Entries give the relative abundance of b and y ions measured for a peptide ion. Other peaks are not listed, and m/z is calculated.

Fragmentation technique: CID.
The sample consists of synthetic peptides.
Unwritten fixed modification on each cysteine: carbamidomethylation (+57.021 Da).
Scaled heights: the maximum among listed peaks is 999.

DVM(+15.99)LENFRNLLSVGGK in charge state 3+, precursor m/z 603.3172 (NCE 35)
(204.134 2) <y2>
(215.103 43) <b2>
(224.132 1) <y5(2+)>
(261.156 14) <y3>
(337.216 1) <y7(2+)>
(360.224 12) <y4>
(362.138 95) <b3>
(394.237 1) <y8(2+)>
(447.256 68) <y5>
(472.288 37) <y9(2+)>
(475.222 32) <b4>
(511.242 42) <b8(2+)>
(545.822 57) <y10(2+)>
(560.340 117) <y6>
(568.264 42) <b9(2+)>
(624.806 104) <b10(2+)>
(667.365 258) <y12(2+)>
(673.424 17) <y7>
(681.348 47) <b11(2+)>
(718.308 11) <b6>
(723.907 563) <y13(2+)>
(724.864 117) <b12(2+)>
(774.398 8) <b13(2+)>
(787.467 29) <y8>
(797.424 999) <y14(2+)>
(802.909 7) <b14(2+)>
(831.419 5) <b15(2+)>
(865.376 10) <b7>
(943.568 4) <y9>
(1021.477 1) <b8>
(1090.637 1) <y10>
(1135.520 4) <b9>
(1204.680 1) <y11>
(1248.604 2) <b10>
(1333.722 1) <y12>
(1448.720 1) <b12>

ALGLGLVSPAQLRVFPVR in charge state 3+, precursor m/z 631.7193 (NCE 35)
(175.119 1) <y1>
(185.128 15) <b2>
(186.124 2) <y3(2+)>
(242.150 72) <b3>
(274.187 24) <y2>
(309.192 4) <y5(2+)>
(355.234 88) <b4>
(371.240 25) <y3>
(387.243 15) <y6(2+)>
(412.255 72) <b5>
(518.309 77) <y4>
(525.340 218) <b6>
(543.333 32) <y9(2+)>
(591.859 285) <y10(2+)>
(617.377 52) <y5>
(624.408 212) <b7>
(635.375 3) <y11(2+)>
(684.909 953) <y12(2+)>
(688.425 28) <b14(2+)>
(711.440 65) <b8>
(741.451 210) <y13(2+)>
(761.959 13) <b15(2+)>
(769.962 999) <y14(2+)>
(773.478 20) <y6>
(808.493 18) <b9>
(810.485 43) <b16(2+)>
(826.504 88) <y15(2+)>
(855.015 246) <y16(2+)>
(860.019 93) <b17(2+)>
(879.530 1) <b10>
(886.562 3) <y7>
(911.557 8) <y17(2+)>
(1007.588 4) <b11>
(1014.621 2) <y8>
(1120.672 4) <b12>
(1375.842 2) <b14>

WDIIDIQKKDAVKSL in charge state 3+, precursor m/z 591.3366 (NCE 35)
(174.118 1) <y3(2+)>
(219.134 45) <y2>
(259.171 1) <y5(2+)>
(302.114 168) <b2>
(316.684 5) <y6(2+)>
(347.229 31) <y3>
(380.732 25) <y7(2+)>
(415.198 73) <b3>
(444.779 21) <y8(2+)>
(446.297 27) <y4>
(508.809 20) <y9(2+)>
(517.334 68) <y5>
(528.282 21) <b4>
(565.351 226) <y10(2+)>
(570.824 92) <b9(2+)>
(622.864 237) <y11(2+)>
(628.338 50) <b10(2+)>
(632.361 92) <y6>
(643.309 32) <b5>
(663.856 10) <b11(2+)>
(679.406 663) <y12(2+)>
(713.390 51) <b12(2+)>
(735.948 999) <y13(2+)>
(756.393 49) <b6>
(760.456 24) <y7>
(777.438 232) <b13(2+)>
(793.462 531) <y14(2+)>
(884.451 6) <b7>
(888.551 8) <y8>
(1012.546 18) <b8>
(1016.610 4) <y9>
(1129.694 2) <y10>
(1140.641 2) <b9>
(1244.721 1) <y11>
(1255.668 1) <b10>
(1326.705 1) <b11>
(1425.774 2) <b12>

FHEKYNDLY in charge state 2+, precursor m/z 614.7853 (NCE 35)
(182.081 34) <y1>
(285.135 351) <b2>
(295.165 84) <y2>
(353.171 12) <b5(2+)>
(408.200 3) <y6(2+)>
(410.192 38) <y3>
(410.193 38) <b6(2+)>
(414.177 107) <b3>
(467.706 213) <b7(2+)>
(524.235 999) <y4>
(524.248 999) <b8(2+)>
(541.251 315) <y8(2+)>
(542.272 42) <b4>
(687.298 38) <y5>
(705.336 47) <b5>
(815.393 87) <y6>
(819.378 78) <b6>
(934.405 143) <b7>
(944.436 381) <y7>
(1047.489 87) <b8>
(1081.495 5) <y8>

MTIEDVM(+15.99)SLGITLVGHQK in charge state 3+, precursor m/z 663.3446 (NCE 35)
(233.095 53) <b2>
(235.130 6) <y4(2+)>
(275.171 6) <y2>
(284.664 5) <y5(2+)>
(341.206 2) <y6(2+)>
(346.180 11) <b3>
(391.730 5) <y7(2+)>
(412.230 11) <y3>
(448.272 6) <y8(2+)>
(469.252 32) <y4>
(475.222 20) <b4>
(533.324 17) <y10(2+)>
(568.320 21) <y5>
(576.840 18) <y11(2+)>
(590.249 24) <b5>
(650.358 37) <y12(2+)>
(681.404 13) <y6>
(689.317 11) <b6>
(699.892 143) <y13(2+)>
(757.406 288) <y14(2+)>
(782.452 26) <y7>
(821.927 513) <y15(2+)>
(836.353 15) <b7>
(857.431 44) <b16(2+)>
(878.469 999) <y16(2+)>
(895.536 14) <y8>
(921.460 17) <b17(2+)>
(923.385 4) <b8>
(928.993 360) <y17(2+)>
(952.557 42) <y9>
(1036.469 3) <b9>
(1065.641 5) <y10>
(1093.490 6) <b10>
(1152.674 6) <y11>
(1206.574 1) <b11>
(1299.709 1) <y12>
(1307.622 1) <b12>
(1420.706 1) <b13>

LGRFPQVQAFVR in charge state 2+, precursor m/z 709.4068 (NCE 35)
(274.187 32) <y2>
(327.214 262) <b3>
(350.200 31) <b6(2+)>
(360.214 4) <y6(2+)>
(399.735 10) <b7(2+)>
(421.256 55) <y3>
(424.243 5) <y7(2+)>
(463.764 82) <b8(2+)>
(472.769 82) <y8(2+)>
(474.282 107) <b4>
(492.293 79) <y4>
(499.283 92) <b9(2+)>
(546.303 67) <y9(2+)>
(571.335 16) <b5>
(572.817 54) <b10(2+)>
(620.352 204) <y5>
(622.351 47) <b11(2+)>
(624.354 85) <y10(2+)>
(652.865 43) <y11(2+)>
(699.394 258) <b6>
(719.420 99) <y6>
(798.462 110) <b7>
(847.478 80) <y7>
(926.521 166) <b8>
(944.531 999) <y8>
(997.558 161) <b9>
(1091.600 457) <y9>
(1144.626 132) <b10>
(1243.695 293) <b11>
(1247.701 5) <y10>

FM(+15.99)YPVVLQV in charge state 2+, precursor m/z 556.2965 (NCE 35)
(246.145 485) <y2>
(295.111 76) <b2>
(359.229 362) <y3>
(458.174 287) <b3>
(458.297 287) <y4>
(654.296 273) <b5>
(654.419 273) <y6>
(753.364 999) <b6>
(817.482 33) <y7>
(866.448 998) <b7>
(994.507 901) <b8>